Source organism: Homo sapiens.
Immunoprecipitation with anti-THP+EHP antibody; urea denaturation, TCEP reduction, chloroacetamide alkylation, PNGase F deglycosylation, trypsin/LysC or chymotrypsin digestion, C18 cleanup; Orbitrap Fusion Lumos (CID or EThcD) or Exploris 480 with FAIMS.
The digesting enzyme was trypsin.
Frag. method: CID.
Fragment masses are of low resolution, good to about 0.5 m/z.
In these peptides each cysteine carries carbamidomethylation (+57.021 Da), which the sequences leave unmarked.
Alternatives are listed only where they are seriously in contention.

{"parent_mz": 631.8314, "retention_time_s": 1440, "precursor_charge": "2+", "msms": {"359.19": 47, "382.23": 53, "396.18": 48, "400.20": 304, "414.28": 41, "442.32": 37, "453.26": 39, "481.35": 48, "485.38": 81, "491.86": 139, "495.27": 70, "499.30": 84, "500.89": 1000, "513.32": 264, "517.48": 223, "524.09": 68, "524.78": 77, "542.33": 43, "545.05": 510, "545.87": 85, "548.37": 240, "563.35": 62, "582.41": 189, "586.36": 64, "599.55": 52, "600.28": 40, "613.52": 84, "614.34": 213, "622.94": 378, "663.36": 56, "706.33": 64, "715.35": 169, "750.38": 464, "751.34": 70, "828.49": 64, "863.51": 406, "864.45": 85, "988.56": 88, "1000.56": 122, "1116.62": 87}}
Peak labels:
| m/z | ion |
|---|---|
| 548.37 | y4 |
| 663.36 | y5 |
| 750.38 | y6 |
| 863.51 | y7 |
| 1000.56 | y8 |
| 500.89 | y8++ |
| 400.20 | b3 |
| 513.32 | b4 |
| 600.28 | b5 |
| 715.35 | b6 |
| 828.49 | b7 |
| 988.56 | b8 |
| 1116.62 | b9 |
| 491.86 | y8-H2O++ |
| 382.23 | b3-H2O |
| 495.27 | b4-H2O |
| 485.38 | a4 |
| 582.41 | y9++ or b5-H2O |
| 622.94 | parent-H2O++ |
| 751.34 | y6 13C |
| 864.45 | y7 13C |
Proposed sequence: VYHLSDLCKK
Reliability: near certain
Mods: only the fixed ones; Chemical formula: C56H91N15O16S; Monoisotopic mass: 1261.6489 Da; Precursor mass error: -0.5 ppm; Cleavages seen: 8 of 9; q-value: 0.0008; Source protein: Immunoglobulin J chain (JCHAIN, P01591); Location: 84-93; Organism: Homo sapiens; Precursor neutral mass: 1261.648 Da; Peptide ends: one end was not made by the enzyme; Order not fixed by the main ion series: V1-Y2